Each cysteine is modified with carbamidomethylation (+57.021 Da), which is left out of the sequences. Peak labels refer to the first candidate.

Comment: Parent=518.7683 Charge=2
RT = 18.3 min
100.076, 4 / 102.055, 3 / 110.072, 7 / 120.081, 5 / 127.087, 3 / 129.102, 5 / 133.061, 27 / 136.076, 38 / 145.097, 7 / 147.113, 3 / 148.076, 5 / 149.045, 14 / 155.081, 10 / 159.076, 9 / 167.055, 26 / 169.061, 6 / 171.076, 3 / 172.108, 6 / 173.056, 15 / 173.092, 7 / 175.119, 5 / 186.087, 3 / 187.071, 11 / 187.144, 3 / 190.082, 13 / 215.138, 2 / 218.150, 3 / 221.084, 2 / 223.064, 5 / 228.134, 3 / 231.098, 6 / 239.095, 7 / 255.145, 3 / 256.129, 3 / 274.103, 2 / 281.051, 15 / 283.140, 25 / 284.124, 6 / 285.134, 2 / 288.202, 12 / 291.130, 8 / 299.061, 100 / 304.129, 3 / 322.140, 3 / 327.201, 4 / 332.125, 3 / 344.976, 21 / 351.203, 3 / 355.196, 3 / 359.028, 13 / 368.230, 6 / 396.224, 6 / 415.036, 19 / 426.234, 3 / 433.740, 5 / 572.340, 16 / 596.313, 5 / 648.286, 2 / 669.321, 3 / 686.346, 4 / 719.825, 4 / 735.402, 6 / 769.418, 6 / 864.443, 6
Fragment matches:
- immonium E, 102.055
- y1-H2O, 129.102
- immonium Y, 136.076
- a2, 145.097
- y1, 147.113
- b2-H2O, 155.081
- b2, 173.092
- y2, 218.150
- b3-H2O, 284.124
- y6, 572.340
- y7, 735.402
- y8, 864.443
ID: ATEYPSAVAK
Est. probability: 99%
Modified residues: none | Formula: C46H73N11O16 | Precursor mass error: -1.6 ppm | Share of listed intensity explained: 19% | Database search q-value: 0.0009 | Order not shown by the fragments: A1-T2, P5-V8

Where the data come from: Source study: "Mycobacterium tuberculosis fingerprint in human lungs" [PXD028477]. Organisms in this study: Homo sapiens and Mycobacterium tuberculosis H37Rv. Experimental condition: material: exhaled breath condensate; extract: total protein, trypsin digest. Digestion enzyme: trypsin. The instrument used was Q Exactive HF-X.